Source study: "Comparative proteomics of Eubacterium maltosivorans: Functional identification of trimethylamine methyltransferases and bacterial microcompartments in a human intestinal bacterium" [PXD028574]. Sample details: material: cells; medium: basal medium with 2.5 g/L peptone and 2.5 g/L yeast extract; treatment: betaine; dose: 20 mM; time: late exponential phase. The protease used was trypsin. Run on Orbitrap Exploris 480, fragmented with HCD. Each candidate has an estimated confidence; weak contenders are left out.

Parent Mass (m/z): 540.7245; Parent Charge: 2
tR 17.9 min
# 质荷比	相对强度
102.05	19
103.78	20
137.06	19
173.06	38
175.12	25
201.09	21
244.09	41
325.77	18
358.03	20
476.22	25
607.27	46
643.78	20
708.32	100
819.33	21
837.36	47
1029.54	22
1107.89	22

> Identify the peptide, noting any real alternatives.
DGAETMWDR (firm, 99%)

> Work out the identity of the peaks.
708.32 [y5], 837.36 [y6], 607.27 [y4], 244.09 [b3], 173.06 [b2], 175.12 [y1], 476.22 [y3], 201.09 [AE internal], 819.33 [y6-H2O], 102.05 [imm. E]